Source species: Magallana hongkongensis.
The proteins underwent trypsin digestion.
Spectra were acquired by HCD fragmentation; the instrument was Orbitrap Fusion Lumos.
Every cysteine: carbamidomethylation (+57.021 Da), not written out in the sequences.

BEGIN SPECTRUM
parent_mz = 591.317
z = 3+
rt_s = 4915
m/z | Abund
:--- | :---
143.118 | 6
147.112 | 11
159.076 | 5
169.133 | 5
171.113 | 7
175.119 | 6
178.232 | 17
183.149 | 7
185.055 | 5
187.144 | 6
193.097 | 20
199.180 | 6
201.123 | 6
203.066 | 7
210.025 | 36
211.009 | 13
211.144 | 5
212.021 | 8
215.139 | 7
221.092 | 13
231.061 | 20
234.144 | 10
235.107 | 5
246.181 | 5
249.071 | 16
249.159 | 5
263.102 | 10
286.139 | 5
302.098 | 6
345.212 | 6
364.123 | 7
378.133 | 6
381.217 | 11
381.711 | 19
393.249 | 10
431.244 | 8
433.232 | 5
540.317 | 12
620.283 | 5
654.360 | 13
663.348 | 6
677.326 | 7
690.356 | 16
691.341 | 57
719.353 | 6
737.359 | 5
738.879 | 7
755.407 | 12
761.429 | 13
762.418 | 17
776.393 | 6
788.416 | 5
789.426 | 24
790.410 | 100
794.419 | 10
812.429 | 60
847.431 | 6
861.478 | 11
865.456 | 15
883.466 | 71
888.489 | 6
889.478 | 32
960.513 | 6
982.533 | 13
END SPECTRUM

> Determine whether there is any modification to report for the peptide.
Yes, it has deamidation on Q5.

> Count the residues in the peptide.
Its length is 15 residues.

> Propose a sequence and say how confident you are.
LYREQ(deam)VVAGTNFFVK
Assignment confidence: 0.95

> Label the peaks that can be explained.
143.12 internal VA-CO
147.11 y1
159.08 internal GT
171.11 internal VA
246.18 y2
249.16 a2
393.25 y3
433.23 y8-H2O(2+)
540.32 y4
654.36 y5
663.35 a5
690.36 b12(2+)
691.34 b5
755.41 y6
762.42 a6
790.41 b6
794.42 y7-H2O
812.43 y7
861.48 a7
865.46 y8-H2O
883.47 y8
889.48 b7
960.51 b8
982.53 y9

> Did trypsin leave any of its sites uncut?
Yes: after R3 (1 in all).

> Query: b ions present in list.
b5, b6, b7, b8 and b12.